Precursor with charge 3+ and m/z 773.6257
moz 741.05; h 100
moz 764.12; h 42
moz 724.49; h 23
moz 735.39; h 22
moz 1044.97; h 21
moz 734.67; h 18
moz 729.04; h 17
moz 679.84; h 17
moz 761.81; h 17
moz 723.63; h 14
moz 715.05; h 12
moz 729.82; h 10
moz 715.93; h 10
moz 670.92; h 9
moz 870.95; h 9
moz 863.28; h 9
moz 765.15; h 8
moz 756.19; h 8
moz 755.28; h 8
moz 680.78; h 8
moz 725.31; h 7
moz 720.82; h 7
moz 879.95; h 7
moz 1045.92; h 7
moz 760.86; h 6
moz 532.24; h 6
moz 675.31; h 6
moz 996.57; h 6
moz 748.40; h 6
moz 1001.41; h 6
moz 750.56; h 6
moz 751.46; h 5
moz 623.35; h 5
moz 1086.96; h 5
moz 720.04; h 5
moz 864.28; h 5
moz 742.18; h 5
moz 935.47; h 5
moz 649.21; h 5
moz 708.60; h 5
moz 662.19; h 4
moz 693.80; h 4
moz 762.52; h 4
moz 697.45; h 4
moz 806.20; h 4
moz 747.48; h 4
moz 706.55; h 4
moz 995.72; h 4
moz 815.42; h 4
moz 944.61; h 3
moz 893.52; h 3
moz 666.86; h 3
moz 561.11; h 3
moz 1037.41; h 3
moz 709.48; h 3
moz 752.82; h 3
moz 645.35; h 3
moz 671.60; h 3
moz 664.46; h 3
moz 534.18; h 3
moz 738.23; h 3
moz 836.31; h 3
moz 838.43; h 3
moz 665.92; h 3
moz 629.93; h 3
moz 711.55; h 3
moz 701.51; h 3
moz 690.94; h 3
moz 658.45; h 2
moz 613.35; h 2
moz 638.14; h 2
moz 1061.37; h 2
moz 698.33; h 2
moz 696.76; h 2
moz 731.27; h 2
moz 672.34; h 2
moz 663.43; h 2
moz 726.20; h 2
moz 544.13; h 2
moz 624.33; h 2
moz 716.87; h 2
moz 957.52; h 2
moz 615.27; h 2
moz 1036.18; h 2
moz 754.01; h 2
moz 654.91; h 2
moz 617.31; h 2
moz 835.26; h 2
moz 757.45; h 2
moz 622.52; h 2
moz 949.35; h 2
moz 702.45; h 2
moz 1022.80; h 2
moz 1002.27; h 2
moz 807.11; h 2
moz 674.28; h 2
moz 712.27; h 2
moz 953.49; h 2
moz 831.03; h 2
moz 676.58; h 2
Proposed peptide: DDSNEEENKDS[Phospho]LVDDEEEK 0.99
Modifications: phosphorylation on S11
Chemical formula: C87H136N23O49P
Calculated mass: 2317.8595 Da
Precursor mass error: -1.8 ppm
Matched intensity: 40%
Bonds covered: 8 of 18
Observed mass: 2317.855 Da
Order taken from the database: S3-E5, E6-K9, D10-L12, E16-K19
Assigned peaks:
y4	534.18
b5	561.11
y5	649.21
b12-H3PO4 2+	679.84
b12 2+	729.04
y18 3+	735.39
p-H3PO4 3+	741.05
y6	764.12
y6 M+1	765.15
y7	863.28
y7 M+1	864.28
y14-H2O 2+	870.95
y17 2+	1044.97
b9	1061.37

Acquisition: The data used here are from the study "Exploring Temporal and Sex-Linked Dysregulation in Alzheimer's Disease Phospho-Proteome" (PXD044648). The material is from Mus musculus. Experimental condition: material: hippocampus; time: 9 months of age; extract: TiO2-enriched phosphopeptides. For digestion, trypsin was used. The fragmentation method was CID, and the measurements were made on LTQ Orbitrap Elite. Fragment m/z values are accurate only to about 0.5.